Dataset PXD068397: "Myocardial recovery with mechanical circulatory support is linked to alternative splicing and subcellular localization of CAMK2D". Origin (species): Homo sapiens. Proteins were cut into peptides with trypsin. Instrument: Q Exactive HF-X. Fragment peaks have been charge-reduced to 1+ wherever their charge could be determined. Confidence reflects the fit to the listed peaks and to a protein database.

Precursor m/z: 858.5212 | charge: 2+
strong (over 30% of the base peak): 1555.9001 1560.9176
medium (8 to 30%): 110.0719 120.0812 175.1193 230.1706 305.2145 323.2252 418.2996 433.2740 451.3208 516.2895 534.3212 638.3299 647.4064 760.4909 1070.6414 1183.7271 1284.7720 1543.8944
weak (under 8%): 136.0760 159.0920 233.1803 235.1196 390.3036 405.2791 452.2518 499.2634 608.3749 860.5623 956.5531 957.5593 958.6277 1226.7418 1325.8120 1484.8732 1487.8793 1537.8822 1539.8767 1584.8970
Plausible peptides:
#1 [TMTpro]-QTIIVVLENVQR [very strong]
PTMs: a TMTpro tag on the N-terminus | Formula: C70[13C]7H135N19[15N]2O22 | Calculated monoisotopic mass: 1715.0266 Da | Error: +0.7 ppm | Explained intensity: 27% | Bonds covered: 7 of 11 | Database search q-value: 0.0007 | Protein match: Apolipoprotein B-100 (APOB, P04114) | Protein positions: 2086-2097 | Species: Homo sapiens | Stretches of unproven order: L7-E8, N9-Q11
Peak identities: y1+ at 175.12, cleaved tag at 305.21, a1+ at 405.28, b1+ at 433.27, y4-NH3+ at 499.26, y4+ at 516.29, b2+ at 534.32, b3+ at 647.41, b4+ at 760.49, y8+ at 956.55, b6+ at 958.63, b8-NH3+ at 1183.73